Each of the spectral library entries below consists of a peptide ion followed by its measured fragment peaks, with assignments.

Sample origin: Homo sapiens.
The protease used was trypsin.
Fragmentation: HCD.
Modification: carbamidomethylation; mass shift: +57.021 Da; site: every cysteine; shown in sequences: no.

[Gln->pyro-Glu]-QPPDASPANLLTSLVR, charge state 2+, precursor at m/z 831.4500
    (110.594 4)
    (120.081 18)
    (129.102 10)
    (136.076 33)
    (167.081 4) = SP-H2O internal
    (175.118 17) = y1+
    (181.097 9) = a2+
    (185.092 5) = SP internal
    (209.092 24) = b2+
    (213.087 51) = PD internal
    (225.963 4)
    (249.433 4)
    (256.129 6) = ASP internal
    (262.582 4)
    (283.144 30)
    (284.124 17) = PDA internal
    (305.025 4)
    (306.148 4) = b3+
    (311.140 7)
    (318.898 4)
    (328.808 4)
    (353.144 7)
    (355.071 7)
    (371.156 8) = PDAS internal
    (421.172 33) = b4+
    (440.182 7)
    (474.303 5) = y4+
    (492.208 7) = b5+
    (561.227 10) = b6-H2O+
    (575.346 18) = y5+
    (579.242 6) = b6+
    (610.239 5)
    (688.433 8) = y6+
    (781.385 5)
    (801.518 5) = y7+
    (915.560 8) = y8+
    (949.329 5)
    (1083.654 100) = y10+
    (1085.643 6)
    (1170.681 29) = y11+
    (1255.255 6)
How sure: 99%

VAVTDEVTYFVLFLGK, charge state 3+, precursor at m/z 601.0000
    (101.072 3)
    (102.056 7) = immonium E
    (103.054 4)
    (104.053 4)
    (110.072 6)
    (119.049 6)
    (120.081 83) = immonium F
    (129.066 2)
    (129.102 27) = y1-H2O+
    (130.065 5)
    (130.087 10) = y1-NH3+
    (132.081 2)
    (136.076 100) = immonium Y
    (141.103 4)
    (143.118 23) = a2+
    (147.113 16) = y1+
    (159.092 8)
    (163.075 2)
    (169.097 4)
    (169.133 2)
    (171.113 23) = b2+
    (173.128 8) = VT-CO internal
    (175.120 13)
    (183.113 5) = VT-H2O internal
    (183.149 2)
    (185.129 5)
    (185.165 7) = VL-CO internal
    (186.124 8) = y2-H2O+
    (187.071 2)
    (187.108 6) = y2-NH3+
    (187.144 2)
    (189.087 2) = TD-CO internal
    (197.129 2)
    (199.181 6)
    (201.123 10) = VT internal
    (204.134 33) = y2+
    (211.145 5)
    (213.160 11) = VL internal
    (215.140 4)
    (217.082 12) = TD internal
    (219.113 2)
    (219.150 12) = FV-CO internal
    (225.161 4)
    (227.176 5)
    (229.119 5) = EV internal
    (233.165 11) = LF-CO internal
    (234.146 2)
    (237.124 17) = TY-CO internal
    (238.124 4)
    (245.076 7) = DE internal
    (247.145 12) = FV internal
    (254.150 2)
    (260.196 2)
    (261.160 12) = LF internal
    (265.119 6) = TY internal
    (270.181 4) = b3+
    (283.144 10) = YF-CO internal
    (286.139 2)
    (288.204 2)
    (295.027 4)
    (298.140 4) = VTD-H2O internal
    (300.155 2)
    (311.139 6) = YF internal
    (315.205 5)
    (316.150 6) = VTD internal
    (317.218 25) = y3+
    (318.182 2) = FLG internal
    (344.144 6) = DEV internal
    (346.126 12) = TDE internal
    (353.218 4) = b4-H2O+
    (360.228 20) = FVL internal
    (369.176 4)
    (371.230 2) = b4+
    (374.204 2)
    (374.245 2) = LFL internal
    (410.207 5) = YFV internal
    (417.207 2)
    (427.184 6)
    (445.194 11) = VTDE internal
    (464.288 27) = y4+
    (468.246 2) = b5-H2O+
    (486.259 2) = b5+
    (498.221 4)
    (505.976 4)
    (507.294 5) = FVLF internal
    (516.223 8)
    (528.229 4)
    (546.240 2)
    (577.371 22) = y5+
    (597.290 6) = b6-H2O+
    (599.263 2)
    (615.299 10) = b6+
    (672.434 2)
    (676.441 17) = y6+
    (680.326 2)
    (698.340 5)
    (732.466 5)
    (797.396 2)
    (823.508 20) = y7+
    (986.569 6) = y8+
How sure: 99%

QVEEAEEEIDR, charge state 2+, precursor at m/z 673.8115
    (127.294 3)
    (129.103 4)
    (145.033 7)
    (149.907 4)
    (164.904 4)
    (172.056 4)
    (175.120 25) = y1+
    (177.004 4)
    (182.130 12)
    (183.114 33)
    (187.549 4)
    (191.636 4)
    (196.658 4)
    (200.140 37) = a2+
    (210.126 9) = b2-H2O+
    (211.109 9) = b2-NH3+
    (215.141 9) = EI-CO internal
    (223.666 4)
    (228.136 9) = b2+
    (241.083 8) = EE-H2O internal
    (243.136 5) = EI internal
    (245.078 7)
    (255.147 9)
    (259.094 8) = EE internal
    (322.159 5) = y5-H2O++
    (532.276 8) = y4+
    (565.948 6)
    (597.686 7)
    (613.056 12)
    (656.390 8)
    (661.321 23) = y5+
    (664.806 100) = prec-H2O++
    (667.668 7)
    (754.938 6)
    (790.364 26) = y6+
    (861.399 28) = y7+
    (875.417 10)
    (967.875 6)
    (990.445 12) = y8+
    (992.475 6)
    (1119.485 59) = y9+
    (1310.796 7)
How sure: 99%